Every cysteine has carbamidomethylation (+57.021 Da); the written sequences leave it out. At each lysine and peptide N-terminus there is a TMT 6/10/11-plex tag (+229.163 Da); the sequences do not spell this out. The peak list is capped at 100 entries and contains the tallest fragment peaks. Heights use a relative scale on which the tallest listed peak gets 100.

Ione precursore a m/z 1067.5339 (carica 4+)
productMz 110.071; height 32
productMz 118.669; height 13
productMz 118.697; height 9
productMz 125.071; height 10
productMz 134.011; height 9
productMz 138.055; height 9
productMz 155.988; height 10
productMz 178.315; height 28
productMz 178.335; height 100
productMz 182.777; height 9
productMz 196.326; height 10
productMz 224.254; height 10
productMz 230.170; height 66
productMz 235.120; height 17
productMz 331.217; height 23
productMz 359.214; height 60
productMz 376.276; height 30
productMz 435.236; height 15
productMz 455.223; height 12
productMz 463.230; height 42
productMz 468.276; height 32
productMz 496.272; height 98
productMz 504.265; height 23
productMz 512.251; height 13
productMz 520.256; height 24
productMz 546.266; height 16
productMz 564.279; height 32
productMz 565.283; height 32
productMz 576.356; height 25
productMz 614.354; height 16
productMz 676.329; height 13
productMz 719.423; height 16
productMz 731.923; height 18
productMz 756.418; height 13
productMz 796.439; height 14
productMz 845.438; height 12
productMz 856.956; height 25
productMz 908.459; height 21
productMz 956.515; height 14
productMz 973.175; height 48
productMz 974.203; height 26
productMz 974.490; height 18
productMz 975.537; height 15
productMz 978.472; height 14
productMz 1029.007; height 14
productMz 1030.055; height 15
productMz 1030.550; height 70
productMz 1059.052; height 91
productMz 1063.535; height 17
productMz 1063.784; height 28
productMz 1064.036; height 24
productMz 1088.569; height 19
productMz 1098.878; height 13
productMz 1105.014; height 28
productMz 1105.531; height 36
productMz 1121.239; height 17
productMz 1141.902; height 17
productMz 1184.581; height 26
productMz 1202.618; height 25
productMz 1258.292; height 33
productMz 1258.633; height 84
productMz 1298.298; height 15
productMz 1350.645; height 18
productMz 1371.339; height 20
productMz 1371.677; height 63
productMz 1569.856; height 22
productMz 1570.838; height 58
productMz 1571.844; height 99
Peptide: EHPWEVMPDLYFYRDPEEIEKEEQ(deam)AAAEK
Estimated confidence: doubtful
Close rivals: EHPWEVMPDLYFYRDPEEIEKEEQAAAEK at M+1 (doubtful)
Observed mass: 4266.106 Da
Identified fragments (best match): y1 (376.276); y3 (576.356); y9(2+) (731.923); y10(2+) (796.439); y14(2+) (1030.550); y20(3+) (973.175); b1 (359.214); b2 (496.272); b5 (908.459); b6(2+) (504.265); b9 (1350.645); a1 (331.217); a2 (468.276); internal-PWEV (512.251); Imm-H (110.071); whole tag (230.170)

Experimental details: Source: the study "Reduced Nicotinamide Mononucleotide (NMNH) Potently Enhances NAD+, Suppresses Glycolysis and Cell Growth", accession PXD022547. Sample origin: Homo sapiens. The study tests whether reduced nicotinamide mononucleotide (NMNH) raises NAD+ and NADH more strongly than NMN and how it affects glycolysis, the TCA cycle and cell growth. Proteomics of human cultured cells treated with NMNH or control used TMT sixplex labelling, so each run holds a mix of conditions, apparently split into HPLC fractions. The sample: material: cultured cells. Proteins were proteolysed with trypsin. The measurements used Orbitrap Fusion Lumos as the mass spectrometer and HCD for fragmentation.